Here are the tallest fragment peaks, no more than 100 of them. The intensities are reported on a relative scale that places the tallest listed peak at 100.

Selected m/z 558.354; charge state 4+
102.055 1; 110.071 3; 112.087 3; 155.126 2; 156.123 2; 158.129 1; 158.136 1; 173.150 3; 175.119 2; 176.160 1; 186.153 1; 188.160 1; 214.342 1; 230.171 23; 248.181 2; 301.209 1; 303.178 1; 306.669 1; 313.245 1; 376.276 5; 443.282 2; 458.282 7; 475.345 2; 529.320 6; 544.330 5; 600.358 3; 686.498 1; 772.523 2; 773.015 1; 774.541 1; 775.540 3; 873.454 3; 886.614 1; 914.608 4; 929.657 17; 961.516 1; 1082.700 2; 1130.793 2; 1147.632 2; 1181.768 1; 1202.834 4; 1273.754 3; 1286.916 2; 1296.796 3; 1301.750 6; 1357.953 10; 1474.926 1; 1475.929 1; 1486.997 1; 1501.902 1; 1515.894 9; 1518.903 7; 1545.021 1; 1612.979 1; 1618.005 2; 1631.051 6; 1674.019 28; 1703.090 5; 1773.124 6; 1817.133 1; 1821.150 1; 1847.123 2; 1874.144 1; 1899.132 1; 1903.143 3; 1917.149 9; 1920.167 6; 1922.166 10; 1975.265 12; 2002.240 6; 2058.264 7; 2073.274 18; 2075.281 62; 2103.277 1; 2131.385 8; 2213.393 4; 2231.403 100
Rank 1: (tmt)-K(succ)AASGEAK(tmt)PK(tmt)VK(tmt) (90%)
Modifications: a TMT 6/10/11-plex tag on the N-terminus, succinylation on K1, a TMT 6/10/11-plex tag on K8, a TMT 6/10/11-plex tag on K10 and a TMT 6/10/11-plex tag on K12
Elemental formula: C89[13C]16H180N20[15N]4O27
Calculated mass: 2229.3868 Da
Explained intensity: 21%
Backbone bonds with an ion: 9 of 11
Species: Homo sapiens
Neutral mass: 2229.387 Da
Fragment matches:
230.171	intact tag
929.657	y4
1357.953	y6
458.282	b1
1773.124	y11
529.320	b2
1301.750	b8
1631.051	y9
376.276	y1
600.358	b3
873.454	b6
1273.754	a8
1286.916	y5
475.345	y2
102.055	Imm-E
1486.997	y7

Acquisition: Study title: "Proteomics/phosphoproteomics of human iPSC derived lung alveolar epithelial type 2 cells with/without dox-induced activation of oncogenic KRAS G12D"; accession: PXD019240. The sample material stems from Homo sapiens. Experimental condition: strain: iPSC line with NKX2-1 GFP and SFTPC tdTomato reporters; material: iPSC-derived alveolar epithelial type 2 cells; genotype: doxycycline-inducible KRAS G12D in AAVS1; extract: whole proteome; tmt mix: doxycycline vs vehicle. The proteins underwent trypsin digestion. Mass spectrometer used: Q Exactive HF-X. Multiply charged fragments may be listed at their singly charged m/z, since the data were charge-deconvoluted.